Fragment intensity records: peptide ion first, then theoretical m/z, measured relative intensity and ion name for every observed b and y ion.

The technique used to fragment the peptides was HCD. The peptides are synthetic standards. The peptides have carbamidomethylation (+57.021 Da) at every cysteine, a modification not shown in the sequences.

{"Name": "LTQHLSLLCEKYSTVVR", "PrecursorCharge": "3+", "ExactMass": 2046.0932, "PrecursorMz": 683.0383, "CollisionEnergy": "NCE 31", "mz": [175.119, 215.139, 426.751, 474.303, 480.257, 561.336, 571.287, 593.341, 627.829, 662.358, 680.373, 684.371, 724.399, 727.887, 784.429, 793.457, 852.494, 852.959, 906.541, 916.988, 967.512, 981.536, 1141.567, 1195.614, 1254.651, 1454.767], "rel_int": [36, 14, 14, 10, 16, 55, 19, 19, 14, 12, 15, 15, 96, 74, 76, 19, 36, 100, 16, 19, 8, 29, 29, 11, 12, 9], "assignment": ["y1", "b2", "y7(2+)", "y4", "b4", "y5", "y9(2+)", "b5", "y10(2+)", "b11(2+)", "b6", "y11(2+)", "y6", "y12(2+)", "y13(2+)", "b7", "y7", "y14(2+)", "b8", "y15(2+)", "y16(2+)", "y8", "y9", "b10", "y10", "y12"]}

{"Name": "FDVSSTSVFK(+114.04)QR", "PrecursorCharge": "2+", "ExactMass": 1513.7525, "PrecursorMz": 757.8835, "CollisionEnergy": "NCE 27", "mz": [175.119, 263.103, 303.178, 362.171, 439.746, 449.203, 490.270, 533.786, 536.235, 545.315, 577.302, 626.836, 637.283, 684.349, 692.384, 724.315, 791.452, 823.383, 878.484, 979.532, 1066.564, 1153.596, 1212.589, 1252.664, 1340.648, 1367.691], "rel_int": [9, 59, 20, 28, 1, 19, 3, 6, 4, 31, 15, 22, 3, 6, 88, 4, 38, 2, 75, 59, 70, 100, 3, 14, 1, 4], "assignment": ["y1", "b2", "y2", "b3", "y6(2+)", "b4", "y7(2+)", "y8(2+)", "b5", "y3", "y9(2+)", "y10(2+)", "b6", "y11(2+)", "y4", "b7", "y5", "b8", "y6", "y7", "y8", "y9", "b10", "y10", "b11", "y11"]}

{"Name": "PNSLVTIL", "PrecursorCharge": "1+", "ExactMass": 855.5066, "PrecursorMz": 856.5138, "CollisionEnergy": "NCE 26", "mz": [212.103, 245.186, 299.135, 346.234, 412.219, 511.287, 612.335, 725.419], "rel_int": [16, 2, 30, 2, 66, 100, 51, 39], "assignment": ["b2", "y2", "b3", "y3", "b4", "b5", "b6", "b7"]}

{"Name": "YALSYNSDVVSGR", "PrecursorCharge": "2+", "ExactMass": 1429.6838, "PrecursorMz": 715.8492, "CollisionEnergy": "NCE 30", "mz": [175.119, 232.140, 235.108, 319.172, 348.192, 417.209, 418.241, 435.224, 498.741, 517.309, 542.257, 598.799, 632.336, 712.330, 719.368, 833.411, 914.389, 996.474, 1083.506, 1196.591, 1267.628], "rel_int": [2, 4, 90, 20, 15, 11, 17, 9, 4, 18, 2, 7, 15, 2, 33, 70, 1, 60, 100, 31, 6], "assignment": ["y1", "y2", "b2", "y3", "b3", "y8(2+)", "y4", "b4", "y9(2+)", "y5", "y10(2+)", "y11(2+)", "y6", "b6", "y7", "y8", "b8", "y9", "y10", "y11", "y12"]}

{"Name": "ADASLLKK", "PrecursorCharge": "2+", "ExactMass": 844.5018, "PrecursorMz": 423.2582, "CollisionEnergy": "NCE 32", "mz": [147.113, 187.071, 251.192, 258.108, 275.208, 294.708, 330.226, 345.140, 387.740, 388.292, 458.225, 501.376, 588.408, 659.445, 699.404, 774.472], "rel_int": [26, 98, 2, 13, 61, 10, 32, 7, 29, 38, 5, 33, 83, 100, 2, 62], "assignment": ["y1", "b2", "y4(2+)", "b3", "y2", "y5(2+)", "y6(2+)", "b4", "y7(2+)", "y3", "b5", "y4", "y5", "y6", "b7", "y7"]}

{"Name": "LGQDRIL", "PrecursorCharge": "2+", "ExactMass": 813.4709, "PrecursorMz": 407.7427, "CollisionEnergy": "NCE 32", "mz": [132.102, 171.113, 401.287, 516.314, 570.299, 644.373, 683.383, 701.394], "rel_int": [6, 8, 11, 14, 7, 24, 1, 100], "assignment": ["y1", "b2", "y3", "y4", "b5", "y5", "b6", "y6"]}

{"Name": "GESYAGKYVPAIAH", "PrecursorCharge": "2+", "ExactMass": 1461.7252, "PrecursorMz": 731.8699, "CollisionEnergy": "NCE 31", "mz": [156.077, 187.071, 227.114, 274.103, 340.198, 411.235, 437.167, 508.204, 508.288, 513.790, 526.756, 562.275, 595.322, 607.356, 618.817, 638.838, 693.320, 770.420, 856.384, 898.515, 955.452, 1026.573, 1123.542, 1236.626, 1307.663], "rel_int": [100, 8, 38, 8, 6, 2, 2, 3, 33, 3, 1, 2, 5, 7, 2, 7, 3, 10, 10, 2, 19, 7, 8, 6, 12], "assignment": ["y1", "b2", "y2", "b3", "y3", "y4", "b4", "b5", "y5", "y10(2+)", "b10(2+)", "b11(2+)", "y11(2+)", "y6", "b12(2+)", "y12(2+)", "b7", "y7", "b8", "y8", "b9", "y10", "b11", "b12", "b13"]}

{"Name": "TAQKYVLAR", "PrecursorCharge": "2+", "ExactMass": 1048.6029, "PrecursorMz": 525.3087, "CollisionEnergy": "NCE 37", "mz": [173.092, 175.119, 246.156, 301.151, 359.240, 375.237, 429.246, 439.266, 458.309, 474.785, 592.309, 621.372, 749.467, 877.525, 948.562], "rel_int": [22, 31, 11, 5, 24, 6, 1, 2, 39, 5, 3, 100, 53, 22, 2], "assignment": ["b2", "y1", "y2", "b3", "y3", "y6(2+)", "b4", "y7(2+)", "y4", "y8(2+)", "b5", "y5", "y6", "y7", "y8"]}

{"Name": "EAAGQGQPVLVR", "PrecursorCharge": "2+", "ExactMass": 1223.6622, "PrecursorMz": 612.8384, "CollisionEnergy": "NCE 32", "mz": [175.119, 201.087, 272.124, 274.187, 329.146, 387.271, 457.204, 486.340, 583.393, 711.451, 768.473, 896.531, 953.553, 1024.590], "rel_int": [19, 17, 4, 9, 2, 13, 2, 2, 100, 11, 72, 13, 28, 13], "assignment": ["y1", "b2", "b3", "y2", "b4", "y3", "b5", "y4", "y5", "y6", "y7", "y8", "y9", "y10"]}

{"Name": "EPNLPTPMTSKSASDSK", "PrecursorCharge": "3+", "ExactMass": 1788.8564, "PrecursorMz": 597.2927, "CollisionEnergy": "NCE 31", "mz": [147.113, 227.103, 234.145, 341.146, 454.230, 455.727, 521.248, 569.774, 594.273, 620.298, 652.330, 668.824, 722.368, 725.366, 809.400, 910.448, 1041.488, 1138.541, 1239.589, 1336.641], "rel_int": [5, 1, 21, 2, 1, 3, 4, 100, 8, 18, 1, 57, 3, 4, 7, 12, 4, 22, 1, 1], "assignment": ["y1", "b2", "y2", "b3", "b4", "y9(2+)", "y10(2+)", "y11(2+)", "y6", "y12(2+)", "b6", "y13(2+)", "y7", "y14(2+)", "y8", "y9", "y10", "y11", "y12", "y13"]}

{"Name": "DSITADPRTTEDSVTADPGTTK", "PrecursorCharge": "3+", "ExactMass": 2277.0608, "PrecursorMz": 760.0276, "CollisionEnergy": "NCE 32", "mz": [147.113, 203.066, 248.160, 316.150, 349.208, 406.230, 417.198, 503.282, 618.309, 689.346, 700.315, 790.394, 838.410, 889.463, 931.442, 957.464, 976.495, 981.966, 1038.508, 1058.511, 1302.581, 1389.613], "rel_int": [3, 9, 6, 3, 4, 3, 6, 100, 6, 6, 11, 19, 52, 3, 4, 2, 4, 10, 2, 3, 2, 3], "assignment": ["y1", "b2", "y2", "b3", "y3", "y4", "b4", "y5", "y6", "y7", "b7", "y8", "y16(2+)", "y9", "y18(2+)", "b9", "y10", "y19(2+)", "y20(2+)", "b10", "b12", "b13"]}